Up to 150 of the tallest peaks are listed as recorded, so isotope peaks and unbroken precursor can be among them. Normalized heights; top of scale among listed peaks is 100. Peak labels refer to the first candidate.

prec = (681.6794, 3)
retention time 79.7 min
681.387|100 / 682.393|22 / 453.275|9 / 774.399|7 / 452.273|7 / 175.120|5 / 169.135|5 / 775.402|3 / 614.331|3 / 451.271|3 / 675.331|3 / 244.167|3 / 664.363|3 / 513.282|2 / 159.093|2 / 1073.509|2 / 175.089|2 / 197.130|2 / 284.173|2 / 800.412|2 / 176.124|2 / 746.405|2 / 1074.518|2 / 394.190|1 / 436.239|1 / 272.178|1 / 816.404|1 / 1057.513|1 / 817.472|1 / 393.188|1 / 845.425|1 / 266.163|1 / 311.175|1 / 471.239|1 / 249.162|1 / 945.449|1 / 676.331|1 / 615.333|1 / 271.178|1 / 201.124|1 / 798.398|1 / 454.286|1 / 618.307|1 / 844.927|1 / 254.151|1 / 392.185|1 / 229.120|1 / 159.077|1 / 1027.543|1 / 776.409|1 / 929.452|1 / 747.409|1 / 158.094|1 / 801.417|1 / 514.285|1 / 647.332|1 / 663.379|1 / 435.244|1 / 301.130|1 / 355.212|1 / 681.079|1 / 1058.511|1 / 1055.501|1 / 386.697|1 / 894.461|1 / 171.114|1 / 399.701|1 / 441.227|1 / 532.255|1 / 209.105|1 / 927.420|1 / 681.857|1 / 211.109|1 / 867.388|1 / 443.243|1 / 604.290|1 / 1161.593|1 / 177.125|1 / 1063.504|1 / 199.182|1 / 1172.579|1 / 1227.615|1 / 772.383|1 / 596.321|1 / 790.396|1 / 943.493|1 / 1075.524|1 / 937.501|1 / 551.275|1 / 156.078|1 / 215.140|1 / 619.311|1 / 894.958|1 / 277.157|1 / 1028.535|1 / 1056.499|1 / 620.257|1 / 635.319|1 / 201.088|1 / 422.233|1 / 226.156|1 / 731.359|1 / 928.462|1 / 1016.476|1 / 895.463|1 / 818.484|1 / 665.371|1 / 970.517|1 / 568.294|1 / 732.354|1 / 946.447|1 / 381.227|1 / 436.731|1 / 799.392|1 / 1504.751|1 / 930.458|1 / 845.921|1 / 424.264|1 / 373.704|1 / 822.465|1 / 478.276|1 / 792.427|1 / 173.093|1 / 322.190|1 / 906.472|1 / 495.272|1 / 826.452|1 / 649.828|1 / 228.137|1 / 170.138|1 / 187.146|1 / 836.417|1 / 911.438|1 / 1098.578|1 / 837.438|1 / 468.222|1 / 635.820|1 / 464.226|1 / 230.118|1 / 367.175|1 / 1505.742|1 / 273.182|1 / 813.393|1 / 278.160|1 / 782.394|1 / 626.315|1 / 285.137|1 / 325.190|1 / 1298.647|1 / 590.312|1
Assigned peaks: 284.173 -> y2, 355.212 -> y3, 513.282 -> y5, 614.331 -> y6, 816.404 -> y7, 945.449 -> y8, 1073.509 -> y10, 1172.579 -> y11, 635.319 -> y12^2, 171.114 -> b2, 471.239 -> b4, 618.307 -> b5, 675.331 -> b6, 774.399 -> b7, 970.517 -> b9, 1027.543 -> b10, 1098.578 -> b11, 1227.615 -> b12, 266.163 -> y2-H2O, 495.272 -> y5-H2O, 596.321 -> y6-H2O, 798.398 -> y7-H2O, 399.701 -> y7-H2O^2, 464.226 -> y8-H2O^2, 1055.501 -> y10-H2O, 626.315 -> y12-H2O^2, 443.243 -> a4, 590.312 -> a5, 647.332 -> a6, 746.405 -> a7, 228.137 -> internal VGA, 254.151 -> internal GVP, 325.190 -> internal PVGA, 367.175 -> internal GTAH, 441.227 -> internal HFGV, 159.093 -> Imm-W, 514.285 -> y5 iso1, 615.333 -> y6 iso1, 619.311 -> b5 iso1, 635.820 -> y12^2 iso1, 676.331 -> b6 iso1, 747.409 -> a7 iso1, 775.402 -> b7 iso1, 776.409 -> b7 iso2, 946.447 -> y8 iso1, 1056.499 -> y10-H2O iso1, 1074.518 -> y10 iso1, 1075.524 -> y10 iso2
Assignment: VAYHFGVPVGAEW(+15.99)TGTAHK (confidence 90%)
Modifications: oxidation on W13
Elemental formula: C95H135N25O26
Theoretical neutral mass: 2042.0010 Da
Precursor mass error: +7.5 ppm
Explained intensity: 19%
Measured neutral mass: 2042.016 Da
Order taken from the database: V1-A2, Y3-H4, G15-T16, H18-K19

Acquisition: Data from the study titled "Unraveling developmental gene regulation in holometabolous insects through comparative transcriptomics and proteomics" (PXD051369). The material is from Bombyx mori. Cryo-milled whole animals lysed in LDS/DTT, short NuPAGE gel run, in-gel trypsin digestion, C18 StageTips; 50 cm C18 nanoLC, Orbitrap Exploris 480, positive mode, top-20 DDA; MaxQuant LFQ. Conditions of this sample: material: whole animal; time: egg, freshly laid (white); stage: egg. Proteins were digested with trypsin. Mass spectrometer: Orbitrap Exploris 480. Fragmentation method: HCD.